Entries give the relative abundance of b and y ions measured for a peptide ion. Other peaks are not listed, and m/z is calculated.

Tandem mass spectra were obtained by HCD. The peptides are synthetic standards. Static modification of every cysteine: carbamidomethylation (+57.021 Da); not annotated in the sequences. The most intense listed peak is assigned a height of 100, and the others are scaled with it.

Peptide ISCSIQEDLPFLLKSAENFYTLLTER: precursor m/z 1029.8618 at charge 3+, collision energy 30
175.119 31 y(1)
201.123 51 b(2)
304.162 10 y(2)
361.154 44 b(3)
405.209 40 y(3)
448.186 61 b(4)
448.248 4 y(7) 2+
518.293 35 y(4)
561.270 20 b(5)
631.377 22 y(5)
689.329 15 b(6)
732.425 43 y(6)
786.407 31 y(13) 2+
818.371 6 b(7)
842.949 25 y(14) 2+
895.488 64 y(7)
899.491 16 y(15) 2+
933.398 20 b(8)
1021.552 100 y(17) 2+
1042.557 23 y(8)
1046.482 13 b(9)
1078.094 45 y(18) 2+
1135.607 30 y(19) 2+
1156.600 47 y(9)
1200.128 55 y(20) 2+
1264.158 63 y(21) 2+
1285.642 32 y(10)
1285.646 32 b(22) 2+
1320.700 23 y(22) 2+
1356.679 50 y(11)
1364.216 21 y(23) 2+
1443.711 80 y(12)
1571.806 26 y(13)
1684.891 14 y(14)

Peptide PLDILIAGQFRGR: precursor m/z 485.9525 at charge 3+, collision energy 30
175.119 2 y(1)
211.144 12 b(2)
232.140 1 y(2)
326.171 15 b(3)
360.699 2 y(6) 2+
396.217 6 y(7) 2+
439.255 5 b(4)
452.759 18 y(8) 2+
509.301 32 y(9) 2+
552.339 2 b(5)
565.843 24 y(10) 2+
623.357 100 y(11) 2+
641.369 1 b(12) 2+
679.899 42 y(12) 2+
720.390 1 y(6)
791.427 1 y(7)

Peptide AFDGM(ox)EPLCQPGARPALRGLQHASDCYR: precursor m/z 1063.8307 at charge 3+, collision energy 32
175.119 35 y(1)
219.113 12 b(2)
334.140 7 b(3)
338.182 5 y(2)
391.161 9 b(4)
498.213 100 y(3)
538.197 6 b(5)
613.240 4 y(4)
667.239 5 b(6)
771.309 7 y(6)
822.407 29 y(14) 2+
908.368 8 y(7)
935.976 3 y(16) 2+
1013.013 5 y(18) 2+
1077.533 4 b(20) 2+
1206.532 11 y(10)
1245.610 6 b(23) 2+
1346.640 7 b(25) 2+
1486.190 6 y(26) 2+

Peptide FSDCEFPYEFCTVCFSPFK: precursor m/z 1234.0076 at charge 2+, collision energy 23
391.234 23 y(3)
478.266 17 y(4)
625.334 5 y(5)
639.208 29 b(5)
785.365 38 y(6)
786.276 100 b(6)
914.907 11 y(14) 2+
985.481 13 y(8)
1046.392 10 b(8)
1059.444 4 y(16) 2+
1145.512 23 y(9)
1175.435 19 b(9)
1292.580 26 y(10)
1322.503 4 b(10)
1421.623 13 y(11)
1681.739 57 y(13)

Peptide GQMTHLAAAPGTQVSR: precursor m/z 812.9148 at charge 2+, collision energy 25
175.119 2 y(1)
186.087 7 b(2)
317.128 2 b(3)
418.175 6 b(4)
555.234 24 b(5)
604.331 29 y(12) 2+
647.347 2 y(6)
654.855 18 y(13) 2+
668.318 72 b(6)
720.375 12 y(14) 2+
739.356 48 b(7)
744.400 100 y(7)
784.404 3 y(15) 2+
810.393 40 b(8)
815.437 49 y(8)
881.430 75 b(9)
886.474 62 y(9)
957.511 93 y(10)
1070.595 38 y(11)
1207.654 13 y(12)

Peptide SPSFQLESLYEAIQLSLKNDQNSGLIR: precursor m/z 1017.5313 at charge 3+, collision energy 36
175.119 37 y(1)
185.092 97 b(2)
272.124 56 b(3)
288.203 11 y(2)
401.287 2 y(3)
419.193 17 b(4)
458.309 13 y(4)
545.341 21 y(5)
547.251 35 b(5)
572.807 7 y(10) 2+
629.349 3 y(11) 2+
659.383 17 y(6)
660.335 18 b(6)
672.865 2 y(12) 2+
729.407 4 y(13) 2+
787.442 100 y(7)
789.378 13 b(7)
793.436 4 y(14) 2+
849.979 3 y(15) 2+
885.497 13 y(16) 2+
902.469 34 y(8)
950.018 2 y(17) 2+
989.494 11 b(9)
1016.512 85 y(9)
1031.550 10 y(18) 2+
1131.608 9 y(20) 2+
1132.576 7 b(20) 2+
1144.607 57 y(10)
1257.691 37 y(11)
1281.600 4 b(11)
1344.723 83 y(12)
1457.807 47 y(13)
1585.866 34 y(14)
1698.950 13 y(15)
1769.987 14 y(16)
1899.029 6 y(17)

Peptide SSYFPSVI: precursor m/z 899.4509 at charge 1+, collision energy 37
132.102 21 y(1)
175.071 19 b(2)
231.170 100 y(2)
318.202 22 y(3)
338.135 54 b(3)
415.255 81 y(4)
485.203 8 b(4)
562.324 11 y(5)